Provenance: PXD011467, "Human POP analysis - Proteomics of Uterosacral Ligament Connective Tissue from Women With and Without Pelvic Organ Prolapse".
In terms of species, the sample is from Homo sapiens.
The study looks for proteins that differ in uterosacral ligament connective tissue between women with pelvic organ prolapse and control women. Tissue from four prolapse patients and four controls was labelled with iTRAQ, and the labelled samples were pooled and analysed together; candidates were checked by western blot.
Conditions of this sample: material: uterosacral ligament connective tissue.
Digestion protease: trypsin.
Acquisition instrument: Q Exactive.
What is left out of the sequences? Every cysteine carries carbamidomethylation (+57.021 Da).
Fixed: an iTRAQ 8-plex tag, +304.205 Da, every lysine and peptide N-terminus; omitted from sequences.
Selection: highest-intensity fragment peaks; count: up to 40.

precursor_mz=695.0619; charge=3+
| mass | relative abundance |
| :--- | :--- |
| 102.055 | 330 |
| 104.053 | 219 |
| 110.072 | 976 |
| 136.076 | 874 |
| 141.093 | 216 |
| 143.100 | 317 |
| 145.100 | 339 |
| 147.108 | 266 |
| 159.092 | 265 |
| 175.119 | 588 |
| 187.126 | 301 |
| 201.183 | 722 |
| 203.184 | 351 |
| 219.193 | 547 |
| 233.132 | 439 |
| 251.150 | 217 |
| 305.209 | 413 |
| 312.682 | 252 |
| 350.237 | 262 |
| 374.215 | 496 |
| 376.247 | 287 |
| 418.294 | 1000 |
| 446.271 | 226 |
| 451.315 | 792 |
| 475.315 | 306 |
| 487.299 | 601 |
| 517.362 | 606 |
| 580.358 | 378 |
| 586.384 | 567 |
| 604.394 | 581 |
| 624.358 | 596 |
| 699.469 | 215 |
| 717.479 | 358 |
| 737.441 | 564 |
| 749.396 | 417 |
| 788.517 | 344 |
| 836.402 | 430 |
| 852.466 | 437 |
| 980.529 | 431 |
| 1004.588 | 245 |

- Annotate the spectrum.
  * 102.055 = immonium E
* 110.072 = immonium H
* 175.119 = y1
* 251.150 = int(LH)
* 312.682 = y5²⁺
* 374.215 = y3
* 418.294 = b1
* 487.299 = y4
* 517.362 = b2
* 586.384 = b3-H2O
* 604.394 = b3
* 624.358 = y5
* 699.469 = b4-H2O
* 717.479 = b4
* 737.441 = y6
* 788.517 = b5
* 852.466 = y7
* 980.529 = y8
* 1004.588 = b7

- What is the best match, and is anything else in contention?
  LVSLASEVQDLHLAQR [99%]

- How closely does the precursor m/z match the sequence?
  Theoretical m/z 695.0653; mass error -4.9 ppm.

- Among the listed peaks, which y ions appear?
  y1, y3, y4, y5, y6, y7 and y8.